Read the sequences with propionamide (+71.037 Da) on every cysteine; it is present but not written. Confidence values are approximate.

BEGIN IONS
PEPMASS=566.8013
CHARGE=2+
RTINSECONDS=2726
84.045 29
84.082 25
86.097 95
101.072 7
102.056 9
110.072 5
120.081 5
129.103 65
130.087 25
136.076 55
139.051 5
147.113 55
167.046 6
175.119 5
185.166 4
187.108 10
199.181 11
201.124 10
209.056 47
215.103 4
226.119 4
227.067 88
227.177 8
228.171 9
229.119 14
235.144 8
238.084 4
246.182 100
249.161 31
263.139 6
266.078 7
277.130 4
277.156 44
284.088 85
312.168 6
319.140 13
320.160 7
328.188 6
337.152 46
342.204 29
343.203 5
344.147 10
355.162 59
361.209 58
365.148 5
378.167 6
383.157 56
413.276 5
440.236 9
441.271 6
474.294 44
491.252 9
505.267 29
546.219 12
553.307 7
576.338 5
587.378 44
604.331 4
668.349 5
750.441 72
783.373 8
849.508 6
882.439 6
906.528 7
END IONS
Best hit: EN(-17.03)GVYLIDVK
Assignment confidence: 0.75
Precursor neutral mass: 1131.588 Da
Assigned peaks:
mz,ion
84.045,immonium E-H2O
84.082,immonium K-NH3
86.097,immonium L/I
102.056,a1
129.103,y1-H2O
130.087,y1-NH3
136.076,immonium Y
147.113,y1
187.108,int(DV-CO)
199.181,int(LI-CO)
201.124,int(ID-CO)
209.056,b2-H2O
215.103,int(DV)
227.067,b2
227.177,int(LI)
228.171,y2-H2O
229.119,int(ID)
235.144,int(VY-CO)
246.182,y2
249.161,int(YL-CO)
263.139,int(VY)
266.078,b3-H2O
277.156,int(YL)
284.088,b3
320.160,int(GVY)
328.188,int(IDV)
342.204,int(LID)
343.203,y3-H2O
355.162,a4
361.209,y3
365.148,b4-H2O
383.157,b4
441.271,int(LIDV)
474.294,y4
505.267,int(YLID)
546.219,b5
587.378,y5
750.441,y6
849.508,y7
906.528,y8

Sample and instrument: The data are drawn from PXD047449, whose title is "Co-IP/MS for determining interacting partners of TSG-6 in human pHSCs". The specimen is from Homo sapiens. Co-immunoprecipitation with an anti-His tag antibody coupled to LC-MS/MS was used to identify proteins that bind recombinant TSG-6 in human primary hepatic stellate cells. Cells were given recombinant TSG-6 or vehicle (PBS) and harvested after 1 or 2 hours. Sample details: material: primary hepatic stellate cells; treatment: recombinant His-tagged TSG-6; time: 2 h; extract: anti-His tag co-immunoprecipitation. Protease: trypsin. Tandem mass spectra were obtained on Orbitrap Fusion by means of HCD fragmentation.